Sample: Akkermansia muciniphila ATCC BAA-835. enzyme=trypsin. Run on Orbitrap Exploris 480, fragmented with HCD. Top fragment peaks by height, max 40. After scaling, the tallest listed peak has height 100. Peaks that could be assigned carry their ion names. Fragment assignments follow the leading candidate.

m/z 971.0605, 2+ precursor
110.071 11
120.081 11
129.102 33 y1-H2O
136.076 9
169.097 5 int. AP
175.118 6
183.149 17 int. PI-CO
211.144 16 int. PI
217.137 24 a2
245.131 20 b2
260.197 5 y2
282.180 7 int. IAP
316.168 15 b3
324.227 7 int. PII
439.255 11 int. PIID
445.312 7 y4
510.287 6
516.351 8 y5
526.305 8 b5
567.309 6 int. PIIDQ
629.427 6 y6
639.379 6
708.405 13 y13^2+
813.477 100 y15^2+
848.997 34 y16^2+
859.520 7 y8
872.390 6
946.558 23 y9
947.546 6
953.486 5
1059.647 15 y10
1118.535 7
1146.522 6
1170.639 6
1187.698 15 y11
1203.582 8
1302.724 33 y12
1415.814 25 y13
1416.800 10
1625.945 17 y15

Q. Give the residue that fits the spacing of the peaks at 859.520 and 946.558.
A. With a residue mass of 87.032, serine (S) matches the gap of 87.038.

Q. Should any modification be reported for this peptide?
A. No, none.

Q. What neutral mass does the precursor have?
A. The calculation (m/z − 1.00728) × 2 returns 1940.106 Da.

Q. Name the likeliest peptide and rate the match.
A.
* MIAPIIDQLSTELAGKIK, probability 0.99

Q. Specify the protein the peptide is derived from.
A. Thioredoxin (Amuc_0691, B2UPZ3), residues 35 to 52.

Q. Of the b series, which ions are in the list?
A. b2, b3 and b5.